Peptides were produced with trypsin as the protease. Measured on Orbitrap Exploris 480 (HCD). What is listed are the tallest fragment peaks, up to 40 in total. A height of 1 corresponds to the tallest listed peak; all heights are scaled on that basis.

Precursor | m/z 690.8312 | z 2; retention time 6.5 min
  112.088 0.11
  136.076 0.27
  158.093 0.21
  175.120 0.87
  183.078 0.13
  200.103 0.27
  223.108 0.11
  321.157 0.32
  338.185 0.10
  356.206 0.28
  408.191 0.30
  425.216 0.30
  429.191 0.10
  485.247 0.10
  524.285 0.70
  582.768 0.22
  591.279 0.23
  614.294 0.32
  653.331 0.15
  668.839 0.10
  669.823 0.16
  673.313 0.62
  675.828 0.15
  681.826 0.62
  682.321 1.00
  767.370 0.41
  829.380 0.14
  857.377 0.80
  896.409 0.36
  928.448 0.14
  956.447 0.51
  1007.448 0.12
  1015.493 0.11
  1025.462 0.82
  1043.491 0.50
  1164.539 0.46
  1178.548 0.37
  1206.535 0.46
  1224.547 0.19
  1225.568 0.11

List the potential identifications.
1. AQREENEVSYR | 99%

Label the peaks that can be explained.
- y1, 175.120
- y2, 338.185
- y3, 425.216
- y4, 524.285
- y5, 653.331
- y6, 767.370
- y7, 896.409
- y8, 1025.462
- y9(2+), 591.279
- b2, 200.103
- b3, 356.206
- b4, 485.247
- b5, 614.294
- b7, 857.377
- b7(2+), 429.191
- b8, 956.447
- b9, 1043.491
- b10, 1206.535
- y1-NH3, 158.093
- y2-NH3, 321.157
- y3-NH3, 408.191
- y8-H2O, 1007.448
- y9-NH3, 1164.539
- y9-NH3(2+), 582.768
- b2-NH3, 183.078
- a7, 829.380
- a8, 928.448
- a10, 1178.548
- prec-H2O(2+), 681.826
- prec-NH3(2+), 682.321
- imm. R-NH3, 112.088
- imm. Y, 136.076

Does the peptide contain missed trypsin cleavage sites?
1 missed: after R3.